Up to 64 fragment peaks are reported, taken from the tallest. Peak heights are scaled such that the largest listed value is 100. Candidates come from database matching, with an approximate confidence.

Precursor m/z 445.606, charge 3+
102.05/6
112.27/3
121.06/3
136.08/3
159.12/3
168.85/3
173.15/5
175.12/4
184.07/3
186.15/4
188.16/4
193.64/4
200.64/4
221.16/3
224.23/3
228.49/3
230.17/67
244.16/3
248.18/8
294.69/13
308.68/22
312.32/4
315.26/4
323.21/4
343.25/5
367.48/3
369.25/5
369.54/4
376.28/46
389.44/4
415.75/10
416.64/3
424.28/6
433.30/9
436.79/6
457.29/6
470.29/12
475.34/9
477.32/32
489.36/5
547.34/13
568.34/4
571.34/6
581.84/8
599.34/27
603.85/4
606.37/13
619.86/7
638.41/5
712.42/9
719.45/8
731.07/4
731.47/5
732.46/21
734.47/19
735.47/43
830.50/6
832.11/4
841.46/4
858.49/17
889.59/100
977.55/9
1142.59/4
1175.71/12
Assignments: 376.28 [y1 +K(+229.16)], 477.32 [y2 +T], 606.37 [y3 +E], 719.45 [y4 +L], 193.64 [b1++ +(+229.16)-R], 244.16 [b2++ +T], 308.68 [b3++ +E], 858.49 [b5 +LE], 470.29 [b2-NH3], 599.34 [b3-NH3], 712.42 [b4-NH3], 841.46 [b5-NH3], 830.50 [a5], 102.05 [imm. E], 230.17 [cleaved tag]
Call: (+229.16)-RTELETK(+229.16)
Estimated confidence: confident
Also possible: -
Chemical formula: C52[13C]8H105N13[15N]2O18; Calculated monoisotopic mass: 1333.7971 Da; Matched intensity: 40%; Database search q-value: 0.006; Observed mass: 1333.796 Da

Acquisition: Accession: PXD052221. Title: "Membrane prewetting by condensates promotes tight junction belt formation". The sample derives from Canis lupus familiaris. The sample: strain: MDCK-II. The proteins were cleaved with trypsin. Recorded on Orbitrap Fusion Lumos.